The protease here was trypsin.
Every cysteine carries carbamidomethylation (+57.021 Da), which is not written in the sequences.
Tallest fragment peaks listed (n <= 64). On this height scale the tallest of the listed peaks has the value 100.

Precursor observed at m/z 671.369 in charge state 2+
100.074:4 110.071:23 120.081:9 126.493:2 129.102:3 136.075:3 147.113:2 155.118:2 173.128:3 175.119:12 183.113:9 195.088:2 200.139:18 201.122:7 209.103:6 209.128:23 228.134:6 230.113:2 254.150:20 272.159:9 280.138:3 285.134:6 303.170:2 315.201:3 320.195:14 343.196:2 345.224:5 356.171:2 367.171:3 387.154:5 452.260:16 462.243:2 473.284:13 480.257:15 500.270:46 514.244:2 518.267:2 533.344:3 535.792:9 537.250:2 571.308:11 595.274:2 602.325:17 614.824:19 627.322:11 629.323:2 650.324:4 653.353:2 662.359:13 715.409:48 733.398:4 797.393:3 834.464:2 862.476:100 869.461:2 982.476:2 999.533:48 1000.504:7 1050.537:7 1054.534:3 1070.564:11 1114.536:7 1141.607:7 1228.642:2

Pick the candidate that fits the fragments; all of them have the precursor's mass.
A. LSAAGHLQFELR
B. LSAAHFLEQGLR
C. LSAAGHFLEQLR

Chosen: B (LSAAHFLEQGLR).

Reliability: 99%
Peak assignments: 175.119 = y1 +R, 345.224 = y3 +GL, 473.284 = y4 +Q, 602.325 = y5 +E, 715.409 = y6 +L, 862.476 = y7 +F, 999.533 = y8 +H, 500.270 = y8^2, 1070.564 = y9 +A, 535.792 = y9^2, 1141.607 = y10 +A, 571.308 = y10^2, 1228.642 = y11 +S, 614.824 = y11^2, 201.122 = b2 +LS, 272.159 = b3 +A, 343.196 = b4 +A, 480.257 = b5 +H, 627.322 = b6 +F, 869.461 = b8 +LE, 1054.534 = b10 +QG, 183.113 = b2-18, 254.150 = b3-18, 462.243 = b5-18, 173.128 = a2, 315.201 = a4, 452.260 = a5, 662.359 = precursor-18^2, 209.103 = int AH, 230.113 = int SAA, 280.138 = int AAH, 285.134 = int HF, 356.171 = int AHF, 367.171 = int SAAH, 110.071 = Imm-H, 120.081 = Imm-F